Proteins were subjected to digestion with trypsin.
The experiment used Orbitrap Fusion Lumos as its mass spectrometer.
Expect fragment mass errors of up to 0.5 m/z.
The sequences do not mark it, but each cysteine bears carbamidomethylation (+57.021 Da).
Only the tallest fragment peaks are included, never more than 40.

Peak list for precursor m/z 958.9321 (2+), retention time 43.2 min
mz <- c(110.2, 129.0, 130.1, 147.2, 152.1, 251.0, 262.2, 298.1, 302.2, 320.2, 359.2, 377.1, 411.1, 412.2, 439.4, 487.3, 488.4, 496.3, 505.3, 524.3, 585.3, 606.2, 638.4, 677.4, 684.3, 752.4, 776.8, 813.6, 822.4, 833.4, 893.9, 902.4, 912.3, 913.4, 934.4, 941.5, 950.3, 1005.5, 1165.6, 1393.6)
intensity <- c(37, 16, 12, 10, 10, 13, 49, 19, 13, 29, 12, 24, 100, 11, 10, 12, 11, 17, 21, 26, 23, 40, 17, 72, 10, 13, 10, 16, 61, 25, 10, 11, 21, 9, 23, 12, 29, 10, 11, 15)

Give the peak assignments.
147.2 is y1 +K | 262.2 is y2 +D | 377.1 is y3 +D | 505.3 is y4 +Q | 606.2 is y5 +T | 677.4 is y6 +A | 833.4 is y8 +GV | 934.4 is y9 +T | 1005.5 is y10 +A | 1165.6 is y11 +C | 1393.6 is y13 +NN | 822.4 is y15(2+) +HL | 902.4 is y16(2+) +C | 411.1 is b3 +ICH | 524.3 is b4 +L | 638.4 is b5 +N | 752.4 is b6 +N | 912.3 is b7 +C | 129.0 is y1-H2O | 359.2 is y3-H2O | 487.3 is y4-H2O | 496.3 is a4 | 110.2 is imm. H | 412.2 is b3 13C | 913.4 is b7 13C

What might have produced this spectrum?
  ICHLNNCATGVATQDDK (confident)

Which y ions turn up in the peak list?
y1, y2, y3, y4, y5, y6, y8, y9, y10, y11, y13, y15 and y16.

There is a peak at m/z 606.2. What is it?
m/z 606.2 = y5; the last 5 residues (TQDDK), charge 1+.